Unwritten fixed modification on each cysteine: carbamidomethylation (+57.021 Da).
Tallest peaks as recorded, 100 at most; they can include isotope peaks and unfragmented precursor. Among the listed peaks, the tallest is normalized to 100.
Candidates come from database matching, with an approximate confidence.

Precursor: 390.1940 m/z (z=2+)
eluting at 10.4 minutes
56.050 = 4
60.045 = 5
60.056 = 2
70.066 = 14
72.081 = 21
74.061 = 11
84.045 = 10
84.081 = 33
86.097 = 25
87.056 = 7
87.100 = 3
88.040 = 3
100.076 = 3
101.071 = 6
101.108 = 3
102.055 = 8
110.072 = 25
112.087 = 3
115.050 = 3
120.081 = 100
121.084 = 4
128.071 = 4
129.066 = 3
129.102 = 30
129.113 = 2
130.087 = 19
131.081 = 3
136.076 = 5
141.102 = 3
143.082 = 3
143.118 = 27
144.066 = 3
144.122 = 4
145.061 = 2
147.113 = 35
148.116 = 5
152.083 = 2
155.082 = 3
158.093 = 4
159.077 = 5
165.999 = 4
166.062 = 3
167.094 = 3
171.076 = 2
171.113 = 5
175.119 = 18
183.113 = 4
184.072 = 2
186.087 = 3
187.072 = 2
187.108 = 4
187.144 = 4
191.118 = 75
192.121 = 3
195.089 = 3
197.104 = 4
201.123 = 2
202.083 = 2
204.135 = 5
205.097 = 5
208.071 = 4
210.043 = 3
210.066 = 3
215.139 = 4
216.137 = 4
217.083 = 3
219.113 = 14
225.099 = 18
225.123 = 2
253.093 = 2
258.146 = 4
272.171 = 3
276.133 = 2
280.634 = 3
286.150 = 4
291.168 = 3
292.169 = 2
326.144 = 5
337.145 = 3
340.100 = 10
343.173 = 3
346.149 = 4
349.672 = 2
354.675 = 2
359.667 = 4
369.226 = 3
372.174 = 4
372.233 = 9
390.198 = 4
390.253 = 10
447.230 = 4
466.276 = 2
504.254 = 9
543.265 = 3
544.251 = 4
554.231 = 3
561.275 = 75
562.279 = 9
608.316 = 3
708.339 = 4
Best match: AFGGSGQR
Estimated confidence: 99%
Formula: C32H50N12O11; Precursor mass error: +1.6 ppm; Share of listed intensity explained: 42%; Source protein: Thioredoxin domain-containing protein (CELE_Y55F3AR.2, Q9N357); Location: 243-250; Organism: Caenorhabditis elegans; Observed mass: 778.373 Da; Stretches of unproven order: S5-Q7
Peak labels:
120.08,imm. F
561.28,y6
191.12,a2
175.12,y1
219.11,b2
84.05,imm. Q-NH3
504.25,y5
562.28,y6 isotope
101.07,imm. Q
60.05,imm. S
447.23,y4
544.25,y6-NH3
286.15,y2-NH3
708.34,y7
158.09,y1-NH3
121.08,imm. F isotope
112.09,imm. R-NH3
543.27,y6-H2O
192.12,a2 isotope
343.17,y3-NH3
202.08,internal GGS
184.07,internal GGS-H2O
354.68,y7++
276.13,b3
129.11,imm. R

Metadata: Species listed for the study: Caenorhabditis elegans and Homo sapiens. Digest: trypsin. Instrument used: Q Exactive HF. Fragmentation used: HCD.